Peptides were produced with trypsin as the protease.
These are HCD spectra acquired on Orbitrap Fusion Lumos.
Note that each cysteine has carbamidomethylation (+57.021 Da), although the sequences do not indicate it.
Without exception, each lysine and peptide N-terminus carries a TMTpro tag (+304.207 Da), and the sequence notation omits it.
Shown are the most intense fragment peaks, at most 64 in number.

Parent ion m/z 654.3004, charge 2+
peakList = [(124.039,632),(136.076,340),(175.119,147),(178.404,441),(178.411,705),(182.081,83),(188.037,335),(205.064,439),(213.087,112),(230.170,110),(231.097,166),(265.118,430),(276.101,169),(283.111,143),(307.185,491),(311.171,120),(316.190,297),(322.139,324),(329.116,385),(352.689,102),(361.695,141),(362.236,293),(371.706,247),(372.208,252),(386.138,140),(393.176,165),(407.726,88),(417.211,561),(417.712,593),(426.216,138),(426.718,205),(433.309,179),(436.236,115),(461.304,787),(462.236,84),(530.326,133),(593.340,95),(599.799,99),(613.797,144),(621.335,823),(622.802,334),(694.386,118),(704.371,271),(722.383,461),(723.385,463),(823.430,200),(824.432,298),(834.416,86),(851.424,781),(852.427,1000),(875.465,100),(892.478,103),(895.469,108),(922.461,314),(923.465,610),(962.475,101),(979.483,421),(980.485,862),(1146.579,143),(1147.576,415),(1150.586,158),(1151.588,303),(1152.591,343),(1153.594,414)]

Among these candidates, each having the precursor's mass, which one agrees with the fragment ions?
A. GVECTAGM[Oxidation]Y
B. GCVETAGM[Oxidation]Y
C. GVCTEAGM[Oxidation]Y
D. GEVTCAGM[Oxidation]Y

Answer: C, GVCTEAGM[Oxidation]Y. Matching b and y ions: 8 for A, 8 for B, 10 for C and 7 for D.

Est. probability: 99%
Interpreted peaks: 621.335 (b3), 461.304 (b2), 851.424 (b5), 722.383 (b4), 265.118 (y2-CH4SO), 979.483 (b7), 329.116 (y2), 136.076 (Imm-Y), 322.139 (y3-CH4SO), 922.461 (b6), 362.236 (b1), 704.371 (b4-H2O), 823.430 (a5), 433.309 (a2), 276.101 (internal AGM[Oxidation]), 393.176 (y4-CH4SO), 386.138 (y3), 694.386 (a4), 593.340 (a3), 182.081 (y1)